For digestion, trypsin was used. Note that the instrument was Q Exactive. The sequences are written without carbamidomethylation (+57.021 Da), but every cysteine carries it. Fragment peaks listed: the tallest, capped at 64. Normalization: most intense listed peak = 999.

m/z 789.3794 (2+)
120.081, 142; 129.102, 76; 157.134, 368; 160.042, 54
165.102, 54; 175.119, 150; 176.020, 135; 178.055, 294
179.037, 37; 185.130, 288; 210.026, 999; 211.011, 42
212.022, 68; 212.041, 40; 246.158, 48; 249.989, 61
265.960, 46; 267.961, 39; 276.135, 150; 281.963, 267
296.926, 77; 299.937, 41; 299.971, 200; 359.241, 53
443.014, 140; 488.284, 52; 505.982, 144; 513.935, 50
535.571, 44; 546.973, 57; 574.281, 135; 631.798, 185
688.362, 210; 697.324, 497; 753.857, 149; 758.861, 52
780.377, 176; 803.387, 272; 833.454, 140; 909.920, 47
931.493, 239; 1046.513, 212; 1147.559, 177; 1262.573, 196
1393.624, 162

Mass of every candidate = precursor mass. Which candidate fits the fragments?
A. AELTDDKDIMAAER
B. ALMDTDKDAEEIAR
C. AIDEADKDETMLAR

Option B.

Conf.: firm
Annotated peaks: {"157.134": "a2", "175.119": "y1", "185.130": "b2", "246.158": "y2", "359.241": "y3", "488.284": "y4", "574.281": "y10^2+", "631.798": "y11^2+", "688.362": "y6", "697.324": "y12^2+", "753.857": "y13^2+", "780.377": "p-H2O^2+", "803.387": "y7", "931.493": "y8", "1046.513": "y9", "1147.559": "y10", "1262.573": "y11", "1393.624": "y12"}